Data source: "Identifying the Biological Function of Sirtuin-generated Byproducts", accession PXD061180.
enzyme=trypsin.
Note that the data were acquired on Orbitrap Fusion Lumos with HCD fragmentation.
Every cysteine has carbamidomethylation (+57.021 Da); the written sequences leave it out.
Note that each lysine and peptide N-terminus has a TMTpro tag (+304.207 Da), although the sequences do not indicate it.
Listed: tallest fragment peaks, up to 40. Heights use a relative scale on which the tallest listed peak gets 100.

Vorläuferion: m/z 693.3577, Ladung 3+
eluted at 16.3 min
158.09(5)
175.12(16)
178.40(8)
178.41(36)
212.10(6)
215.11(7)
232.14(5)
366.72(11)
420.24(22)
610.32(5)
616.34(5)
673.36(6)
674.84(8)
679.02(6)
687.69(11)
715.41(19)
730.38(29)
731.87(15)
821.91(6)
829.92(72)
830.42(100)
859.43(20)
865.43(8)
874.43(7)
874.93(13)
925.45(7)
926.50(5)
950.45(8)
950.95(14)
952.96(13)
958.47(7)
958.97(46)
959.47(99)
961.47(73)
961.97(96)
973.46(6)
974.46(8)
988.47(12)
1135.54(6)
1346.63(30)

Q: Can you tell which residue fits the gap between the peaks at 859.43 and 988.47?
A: Observed difference: 129.04. Matching residue: glutamate (E). Residue mass: 129.04.

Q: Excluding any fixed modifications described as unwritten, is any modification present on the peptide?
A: No, there is none to report.

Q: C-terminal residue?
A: R (arginine).

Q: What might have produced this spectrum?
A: DVGRPNFEEGGPTSVGR
Match probability: 0.99
Other contenders: -

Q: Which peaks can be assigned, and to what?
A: 158.09: y1-NH3+ | 175.12: y1+ | 212.10: internal GGP | 215.11: y2-NH3+ | 232.14: y2+ | 366.72: b4++ | 420.24: b1+ | 610.32: b8++ | 616.34: y6+ | 673.36: y7+ | 674.84: b9++ | 687.69: p-NH3+++ | 715.41: b4-NH3+ | 730.38: y8+ | 731.87: b11++ | 821.91: b13-H2O++ | 829.92: y16++ | 830.42: y16++ 13C | 859.43: y9+ | 865.43: b14-H2O++ | 874.43: b14++ | 874.93: b14++ 13C | 926.50: b6-NH3+ | 988.47: y10+ | 1135.54: y11+ | 1346.63: y13+

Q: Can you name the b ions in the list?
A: b1, b4, b8, b9, b11 and b14.

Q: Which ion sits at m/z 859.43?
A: Ion: y9+. m/z: 859.43. Corresponds to the last 9 residues (EGGPTSVGR), charge 1+.

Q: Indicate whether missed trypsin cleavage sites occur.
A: Count: 0.